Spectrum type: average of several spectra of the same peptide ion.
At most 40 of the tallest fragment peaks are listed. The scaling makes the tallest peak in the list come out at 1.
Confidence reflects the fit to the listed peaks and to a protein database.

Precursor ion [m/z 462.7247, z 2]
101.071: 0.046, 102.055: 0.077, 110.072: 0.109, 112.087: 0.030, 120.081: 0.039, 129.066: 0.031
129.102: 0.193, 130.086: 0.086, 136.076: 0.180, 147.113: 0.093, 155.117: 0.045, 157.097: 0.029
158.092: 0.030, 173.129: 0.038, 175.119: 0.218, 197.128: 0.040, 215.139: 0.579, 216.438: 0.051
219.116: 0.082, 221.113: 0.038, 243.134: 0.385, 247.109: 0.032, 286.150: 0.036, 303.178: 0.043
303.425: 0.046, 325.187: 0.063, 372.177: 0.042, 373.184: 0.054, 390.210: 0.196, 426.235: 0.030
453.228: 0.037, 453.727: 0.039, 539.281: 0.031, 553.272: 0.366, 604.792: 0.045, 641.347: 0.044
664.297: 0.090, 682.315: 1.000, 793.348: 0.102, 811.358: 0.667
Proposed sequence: IEEYSQR
Assignment confidence: 99%
Alternative assignments: none
Monoisotopic mass: 923.4349 Da
Order not fixed by the main ion series: none
Annotated peaks: 175.12 [y1] | 303.18 [y2] | 390.21 [y3] | 553.27 [y4] | 682.32 [y5] | 811.36 [y6] | 243.13 [b2] | 372.18 [b3] | 158.09 [y1-NH3] | 286.15 [y2-NH3] | 373.18 [y3-NH3] | 793.35 [y6-H2O] | 215.14 [a2] | 101.07 [immonium Q] | 102.06 [immonium E] | 112.09 [immonium R-NH3] | 136.08 [immonium Y]

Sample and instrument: Derived from Escherichia coli. Which fragmentation method? HCD.